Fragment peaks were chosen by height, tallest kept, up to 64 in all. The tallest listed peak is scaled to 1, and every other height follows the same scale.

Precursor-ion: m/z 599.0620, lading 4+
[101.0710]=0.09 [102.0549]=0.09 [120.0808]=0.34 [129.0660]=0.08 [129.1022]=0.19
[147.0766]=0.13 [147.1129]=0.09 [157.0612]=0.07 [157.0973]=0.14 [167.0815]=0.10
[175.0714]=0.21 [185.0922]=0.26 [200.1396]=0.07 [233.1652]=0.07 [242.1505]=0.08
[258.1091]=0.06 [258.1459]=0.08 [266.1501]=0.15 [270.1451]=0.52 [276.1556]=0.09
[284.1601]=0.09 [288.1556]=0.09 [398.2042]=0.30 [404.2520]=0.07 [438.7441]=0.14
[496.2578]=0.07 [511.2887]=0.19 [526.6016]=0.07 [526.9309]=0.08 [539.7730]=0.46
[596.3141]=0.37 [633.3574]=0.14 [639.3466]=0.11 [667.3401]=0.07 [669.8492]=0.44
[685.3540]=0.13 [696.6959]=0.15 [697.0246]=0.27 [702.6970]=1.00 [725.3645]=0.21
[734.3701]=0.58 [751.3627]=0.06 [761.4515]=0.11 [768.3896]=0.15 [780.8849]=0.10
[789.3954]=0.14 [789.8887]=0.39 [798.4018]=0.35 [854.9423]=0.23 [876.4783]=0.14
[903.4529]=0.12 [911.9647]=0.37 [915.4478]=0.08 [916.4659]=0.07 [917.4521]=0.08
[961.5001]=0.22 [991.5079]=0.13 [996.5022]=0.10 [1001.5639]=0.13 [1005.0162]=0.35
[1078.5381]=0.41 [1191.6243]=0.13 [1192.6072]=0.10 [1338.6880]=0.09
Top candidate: SSIPSVNLQEFLSDDKTQKEK
Est. probability: 99%
Chemical formula: C103H169N27O38 | Theoretical neutral mass: 2392.2122 Da | Error: +2.8 ppm | Backbone bonds with an ion: 18 of 20 | Neutral mass: 2392.219 Da | Order taken from the database: T17-Q18
Peak assignments: {"101.0710": "immonium Q", "102.0549": "immonium E", "120.0808": "immonium F", "129.1022": "y1-H2O", "147.0766": "a2", "147.1129": "y1", "157.0612": "b2-H2O", "157.0973": "int(PS-CO)", "167.0815": "int(PS-H2O)", "175.0714": "b2", "185.0922": "int(PS)", "242.1505": "int(LQ)", "258.1091": "int(QE)", "258.1459": "y2-H2O", "266.1501": "int(PSV-H2O)", "270.1451": "b3-H2O", "276.1556": "y2", "284.1601": "int(PSV)", "288.1556": "b3", "398.2042": "int(PSVN)", "404.2520": "y3", "438.7441": "y7^2", "496.2578": "y8^2", "511.2887": "int(PSVNL)", "539.7730": "y9^2", "596.3141": "y10^2", "633.3574": "y5", "639.3466": "int(PSVNLQ)", "667.3401": "b7-H2O", "669.8492": "y11^2", "685.3540": "b7", "702.6970": "y18^3", "725.3645": "y12-H2O^2", "734.3701": "y12^2", "761.4515": "y6", "789.3954": "y13-H2O^2", "789.8887": "y13-NH3^2", "798.4018": "y13^2", "854.9423": "y14^2", "876.4783": "y7", "903.4529": "y15-NH3^2", "911.9647": "y15^2", "961.5001": "y16^2", "991.5079": "y8", "996.5022": "y17-NH3^2", "1005.0162": "y17^2", "1078.5381": "y9", "1191.6243": "y10", "1338.6880": "y11"}

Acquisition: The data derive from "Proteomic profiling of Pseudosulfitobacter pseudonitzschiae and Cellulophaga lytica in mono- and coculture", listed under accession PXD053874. The study covers Cellulophaga lytica and Pseudosulfitobacter pseudonitzschiae. Recorded for this sample: material: cells from agar colonies; medium: RMAR agar (1.2% agar). The protease used was trypsin. Data were collected with HCD fragmentation on Orbitrap Exploris 480.